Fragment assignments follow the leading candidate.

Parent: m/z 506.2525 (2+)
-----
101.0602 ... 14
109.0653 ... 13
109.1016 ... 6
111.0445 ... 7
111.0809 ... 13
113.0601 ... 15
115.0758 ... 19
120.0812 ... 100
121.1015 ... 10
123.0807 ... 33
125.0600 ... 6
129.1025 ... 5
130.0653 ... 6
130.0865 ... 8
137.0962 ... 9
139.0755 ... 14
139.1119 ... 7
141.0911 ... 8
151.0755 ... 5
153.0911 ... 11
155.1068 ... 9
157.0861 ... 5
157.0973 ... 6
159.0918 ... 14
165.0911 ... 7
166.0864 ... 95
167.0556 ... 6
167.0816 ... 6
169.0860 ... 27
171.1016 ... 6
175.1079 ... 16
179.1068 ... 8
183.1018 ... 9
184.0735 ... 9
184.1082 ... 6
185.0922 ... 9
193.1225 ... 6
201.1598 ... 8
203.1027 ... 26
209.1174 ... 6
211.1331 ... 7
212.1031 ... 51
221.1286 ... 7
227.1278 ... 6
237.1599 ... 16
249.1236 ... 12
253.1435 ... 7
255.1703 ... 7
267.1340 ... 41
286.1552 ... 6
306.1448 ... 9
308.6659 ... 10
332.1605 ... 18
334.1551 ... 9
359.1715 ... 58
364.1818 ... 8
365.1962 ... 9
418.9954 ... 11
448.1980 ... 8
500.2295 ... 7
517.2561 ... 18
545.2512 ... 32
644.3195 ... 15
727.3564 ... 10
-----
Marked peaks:
ion	m/z
y1 +F	166.09
y2 +T	267.13
b2 +PN	212.10
b3 +F	359.17
b4 +W	545.25
b5 +V	644.32
y2-H2O	249.12
b6-H2O	727.36
a2	184.11
a4	517.26
int(TT-CO)	175.11
int(TT-H2O)	185.09
int(TT)	203.10
int(WV)	286.16
int(FW)	334.16
int(NFW)	448.20
imm. F	120.08
imm. W	159.09
Plausible peptides:
  PNFWVTTF	99%
Mass error: +4.2 ppm; Bonds covered: 6 of 7; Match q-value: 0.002; Observed mass: 1010.490 Da

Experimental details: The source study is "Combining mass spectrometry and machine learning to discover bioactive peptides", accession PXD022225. Sample species: Mus musculus. The sample: material: brain; strain: C57BL/KS; genotype: Lepr db/+; health: lean control; time: age 15 weeks. The peptides were measured without protease digestion. Peptides were fragmented with HCD.